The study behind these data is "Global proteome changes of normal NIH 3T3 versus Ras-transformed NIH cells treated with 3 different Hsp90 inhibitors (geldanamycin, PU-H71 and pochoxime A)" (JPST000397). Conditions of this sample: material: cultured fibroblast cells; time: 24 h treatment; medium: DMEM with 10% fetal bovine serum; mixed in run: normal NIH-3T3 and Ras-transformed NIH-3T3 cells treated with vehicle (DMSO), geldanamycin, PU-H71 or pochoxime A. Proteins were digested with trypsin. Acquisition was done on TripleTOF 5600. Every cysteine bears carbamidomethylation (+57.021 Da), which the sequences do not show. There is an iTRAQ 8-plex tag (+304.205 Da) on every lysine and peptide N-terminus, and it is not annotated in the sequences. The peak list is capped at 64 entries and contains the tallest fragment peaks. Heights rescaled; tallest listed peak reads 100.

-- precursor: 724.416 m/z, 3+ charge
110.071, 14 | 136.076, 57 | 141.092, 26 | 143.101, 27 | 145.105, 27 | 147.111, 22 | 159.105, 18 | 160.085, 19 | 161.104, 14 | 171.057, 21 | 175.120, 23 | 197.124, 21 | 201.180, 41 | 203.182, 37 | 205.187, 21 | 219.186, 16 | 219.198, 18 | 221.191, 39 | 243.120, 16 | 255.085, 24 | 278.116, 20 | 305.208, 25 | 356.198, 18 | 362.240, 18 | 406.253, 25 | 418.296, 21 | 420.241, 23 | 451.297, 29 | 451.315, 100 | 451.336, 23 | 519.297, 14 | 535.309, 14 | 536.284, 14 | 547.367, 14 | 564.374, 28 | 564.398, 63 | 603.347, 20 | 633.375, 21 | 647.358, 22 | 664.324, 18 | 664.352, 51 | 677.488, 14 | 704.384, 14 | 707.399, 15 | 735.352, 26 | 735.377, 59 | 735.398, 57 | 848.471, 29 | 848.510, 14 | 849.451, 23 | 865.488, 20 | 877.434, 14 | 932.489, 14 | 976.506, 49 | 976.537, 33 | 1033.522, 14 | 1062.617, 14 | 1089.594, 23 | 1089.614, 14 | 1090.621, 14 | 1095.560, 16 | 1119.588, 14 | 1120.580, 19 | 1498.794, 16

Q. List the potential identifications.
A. TEEALQLYNQIIK
Posterior probability: 0.99
Also possible: n/a

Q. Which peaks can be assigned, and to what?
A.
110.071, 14 ? | 136.076, 57 immonium Y | 141.092, 26 ? | 143.101, 27 ? | 145.105, 27 ? | 147.111, 22 ? | 159.105, 18 ? | 160.085, 19 ? | 161.104, 14 ? | 171.057, 21 ? | 175.120, 23 ? | 197.124, 21 ? | 201.180, 41 ? | 203.182, 37 ? | 205.187, 21 ? | 219.186, 16 ? | 219.198, 18 ? | 221.191, 39 ? | 243.120, 16 ? | 255.085, 24 ? | 278.116, 20 ? | 305.208, 25 ? | 356.198, 18 ? | 362.240, 18 ? | 406.253, 25 b1 | 418.296, 21 ? | 420.241, 23 ? | 451.297, 29 ? | 451.315, 100 y1 | 451.336, 23 ? | 519.297, 14 ? | 535.309, 14 b2 | 536.284, 14 ? | 547.367, 14 y2-NH3 | 564.374, 28 ? | 564.398, 63 y2 | 603.347, 20 ? | 633.375, 21 ? | 647.358, 22 ? | 664.324, 18 ? | 664.352, 51 b3 | 677.488, 14 y3 | 704.384, 14 ? | 707.399, 15 ? | 735.352, 26 ? | 735.377, 59 b4 | 735.398, 57 ? | 848.471, 29 b5 | 848.510, 14 ? | 849.451, 23 ? | 865.488, 20 ? | 877.434, 14 ? | 932.489, 14 ? | 976.506, 49 ? | 976.537, 33 b6 | 1033.522, 14 ? | 1062.617, 14 ? | 1089.594, 23 ? | 1089.614, 14 b7 | 1090.621, 14 b7 13C | 1095.560, 16 ? | 1119.588, 14 ? | 1120.580, 19 ? | 1498.794, 16 ?